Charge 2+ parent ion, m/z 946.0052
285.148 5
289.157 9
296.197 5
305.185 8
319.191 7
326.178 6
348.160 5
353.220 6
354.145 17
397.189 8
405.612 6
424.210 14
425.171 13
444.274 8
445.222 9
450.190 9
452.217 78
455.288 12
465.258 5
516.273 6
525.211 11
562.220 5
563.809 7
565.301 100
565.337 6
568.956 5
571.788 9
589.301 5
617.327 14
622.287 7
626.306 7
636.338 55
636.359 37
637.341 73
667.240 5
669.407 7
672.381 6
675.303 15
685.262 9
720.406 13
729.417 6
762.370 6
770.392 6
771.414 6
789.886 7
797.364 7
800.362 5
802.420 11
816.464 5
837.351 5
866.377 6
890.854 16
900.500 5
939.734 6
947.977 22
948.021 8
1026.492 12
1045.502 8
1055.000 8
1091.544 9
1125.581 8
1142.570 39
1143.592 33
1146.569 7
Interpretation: (+27.99)-LFYLALPPSVYHDVTK - about even, 40% / none of these - about even, 60%
Peak identities: 762.370: y(6) | 1142.570: y(10) | 571.788: y(10)^2 | 720.406: y(13)^2 +LAL | 289.157: b(2) +(+27.99)-LF | 452.217: b(3) +Y | 565.301: b(4) +L | 636.338: b(5) +A | 445.222: y(4)-17

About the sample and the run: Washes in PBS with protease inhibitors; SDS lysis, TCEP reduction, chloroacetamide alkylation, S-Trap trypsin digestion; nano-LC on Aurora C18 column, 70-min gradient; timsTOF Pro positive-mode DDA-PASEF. Digestion enzyme: trypsin. MS/MS acquired on timsTOF Pro.